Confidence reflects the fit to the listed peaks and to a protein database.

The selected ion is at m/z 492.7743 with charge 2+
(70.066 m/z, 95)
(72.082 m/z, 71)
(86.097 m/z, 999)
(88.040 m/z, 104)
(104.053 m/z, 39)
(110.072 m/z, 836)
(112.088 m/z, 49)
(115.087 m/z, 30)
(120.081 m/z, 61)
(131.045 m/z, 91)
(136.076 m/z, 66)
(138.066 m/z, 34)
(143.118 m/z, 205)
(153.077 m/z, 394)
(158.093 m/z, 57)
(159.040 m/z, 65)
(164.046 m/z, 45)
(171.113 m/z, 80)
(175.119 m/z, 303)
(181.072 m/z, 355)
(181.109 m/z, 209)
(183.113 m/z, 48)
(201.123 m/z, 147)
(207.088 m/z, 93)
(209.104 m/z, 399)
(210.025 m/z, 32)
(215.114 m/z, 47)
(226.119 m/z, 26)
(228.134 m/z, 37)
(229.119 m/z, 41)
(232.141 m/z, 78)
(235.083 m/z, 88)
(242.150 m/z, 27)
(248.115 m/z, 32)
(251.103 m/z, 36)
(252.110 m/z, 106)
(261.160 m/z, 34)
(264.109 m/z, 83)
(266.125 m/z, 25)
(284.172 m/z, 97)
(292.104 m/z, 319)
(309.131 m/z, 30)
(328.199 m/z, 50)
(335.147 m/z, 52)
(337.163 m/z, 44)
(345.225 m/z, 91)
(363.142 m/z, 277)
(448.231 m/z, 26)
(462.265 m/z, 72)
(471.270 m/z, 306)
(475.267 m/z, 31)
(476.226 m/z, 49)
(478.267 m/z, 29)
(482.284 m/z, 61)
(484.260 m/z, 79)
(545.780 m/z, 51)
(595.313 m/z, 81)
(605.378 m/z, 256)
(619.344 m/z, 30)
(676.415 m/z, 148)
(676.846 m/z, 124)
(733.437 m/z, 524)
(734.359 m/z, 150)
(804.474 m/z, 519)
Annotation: 86.097 = immonium L/I | 110.072 = immonium H | 112.088 = immonium R-NH3 | 120.081 = immonium F | 143.118 = LG-CO internal | 153.077 = a1 | 158.093 = y1-NH3 | 171.113 = LG internal | 175.119 = y1 | 181.072 = b1 | 215.114 = y2-NH3 | 232.141 = y2 | 242.150 = GAL internal | 252.110 = b2 | 261.160 = LF internal | 309.131 = b3 | 328.199 = y3-NH3 | 345.225 = y3 | 475.267 = y4-NH3 | 484.260 = precursor-NH3++ | 605.378 = y5 | 676.415 = y6 | 733.437 = y7 | 804.474 = y8
First choice: [Carbamyl]-HAGALFLGR, probability 90%
Molecular formula: C44H69N15O11; Share of listed intensity explained: 59%; Cleavages seen: 7 of 8; Protein's organism: Candidatus Nitrospira; Observed mass: 983.534 Da; Order not shown by the fragments: L5-F6

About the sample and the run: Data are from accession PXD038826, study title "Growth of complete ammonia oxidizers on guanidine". Organism(s): Candidatus Nitrospira inopinata. Enzymatic digestion was performed using trypsin. Run on Q Exactive HF, fragmented with HCD.